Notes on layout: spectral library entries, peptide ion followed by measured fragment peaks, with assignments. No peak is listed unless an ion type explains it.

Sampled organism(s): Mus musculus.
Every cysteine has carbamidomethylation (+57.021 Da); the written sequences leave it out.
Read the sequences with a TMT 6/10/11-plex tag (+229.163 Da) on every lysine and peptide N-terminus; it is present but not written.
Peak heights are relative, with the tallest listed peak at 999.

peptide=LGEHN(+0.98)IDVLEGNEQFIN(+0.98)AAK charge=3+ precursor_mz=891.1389
110.0717 167 imm H
120.0812 106 imm F
159.0768 59 internal GE-CO
187.0718 46 internal GE
229.1189 65 internal N(+0.98)I
230.1708 352 intact tag
243.1345 54 internal LE
244.0933 44 internal NE
333.6929 201 b4++
343.2552 74 b1
376.2765 318 y1
391.2062 563 b5++
400.2767 45 b2
447.3138 224 y2
447.7481 77 b6++
496.2573 75 b7-H2O++
501.3244 66 a3
505.2624 999 b7++
518.3509 367 y3
529.3193 334 b3
554.7968 129 b8++
633.3785 344 y4
638.3844 56 a4
666.3791 119 b4
746.4633 182 y5
781.4061 272 b5
893.5332 88 y6
1009.5181 360 b7
1108.5875 105 b8
Estimated probability: 99%

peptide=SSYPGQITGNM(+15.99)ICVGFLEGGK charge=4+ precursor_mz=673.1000
120.0814 533 imm F
133.0436 147 imm C(cam)
136.0764 97 imm Y
215.1399 106 internal IT
230.1711 478 intact tag
243.1348 72 internal LE
283.1411 189 internal PGQ
319.1081 97 internal GNM(+15.99)
376.2769 307 y1
404.2357 238 b2
420.1563 86 internal TGNM(+15.99)
433.2987 284 y2
490.3204 994 y3
539.3047 226 a3
567.2998 999 b3
601.3533 120 y4-H2O
619.3637 589 y4
721.3748 271 b5
732.4485 213 y5
821.4394 177 a6
849.4338 705 b6
936.5391 186 y7
962.5184 202 b7
1063.5668 92 b8
Estimated probability: 99%

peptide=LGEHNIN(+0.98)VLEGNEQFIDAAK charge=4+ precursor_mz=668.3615
110.0718 75 imm H
120.0813 335 imm F
226.0829 46 internal NE-H2O
229.1190 46 internal IN(+0.98)
230.1709 191 intact tag
244.0932 36 internal NE
283.1047 46 internal EGN-H2O
301.1151 47 internal EGN
333.6929 121 b4++
376.2766 295 y1
390.7147 361 b5++
447.2572 113 b6++
447.3139 273 y2
496.2572 68 b7-NH3++
504.7706 999 b7++
518.3511 291 y3
529.3194 103 b3
554.3049 407 b8++
610.8470 94 b9++
633.3787 443 y4
666.3787 98 b4
675.3689 75 b10++
703.8798 48 b11++
746.4635 123 y5
780.4219 84 b5
1008.5347 163 b7
1107.6030 99 b8
1220.6863 46 b9
Estimated probability: 98%